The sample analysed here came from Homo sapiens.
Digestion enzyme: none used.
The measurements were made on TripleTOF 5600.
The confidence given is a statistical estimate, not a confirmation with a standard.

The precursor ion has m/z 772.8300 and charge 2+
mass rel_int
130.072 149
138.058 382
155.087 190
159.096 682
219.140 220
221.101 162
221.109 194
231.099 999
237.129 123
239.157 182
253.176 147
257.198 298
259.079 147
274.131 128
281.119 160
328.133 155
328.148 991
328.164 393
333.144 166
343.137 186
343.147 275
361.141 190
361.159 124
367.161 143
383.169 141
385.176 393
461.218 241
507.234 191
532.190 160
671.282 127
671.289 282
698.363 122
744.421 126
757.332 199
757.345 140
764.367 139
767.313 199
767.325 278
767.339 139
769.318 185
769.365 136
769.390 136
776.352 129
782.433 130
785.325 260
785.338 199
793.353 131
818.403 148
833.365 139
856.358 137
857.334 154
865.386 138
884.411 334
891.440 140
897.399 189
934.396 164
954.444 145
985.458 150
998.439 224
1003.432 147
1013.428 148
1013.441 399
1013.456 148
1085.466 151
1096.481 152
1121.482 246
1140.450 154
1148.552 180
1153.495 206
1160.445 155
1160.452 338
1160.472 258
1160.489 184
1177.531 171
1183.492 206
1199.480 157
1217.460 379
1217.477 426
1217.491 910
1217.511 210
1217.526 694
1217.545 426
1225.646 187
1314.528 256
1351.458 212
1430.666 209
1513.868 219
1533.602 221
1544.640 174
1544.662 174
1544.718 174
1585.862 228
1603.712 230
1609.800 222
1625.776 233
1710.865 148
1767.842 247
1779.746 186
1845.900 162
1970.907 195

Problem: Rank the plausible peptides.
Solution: SSWWTHVEM[Oxidation]GPPD
Conf.: very high, 99%
Other contenders: none found

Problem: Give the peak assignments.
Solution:
231.099: y2
328.148: y3
385.176: y4
897.399: y8
998.439: y9
361.159: b3
785.338: b6
884.411: b7
1013.441: b8
507.234: b8^2
1160.489: b9
1217.511: b10
367.161: y4-18
343.137: b3-18
767.325: b6-18
1199.480: b10-18
757.345: a6
985.458: a8
1544.662: p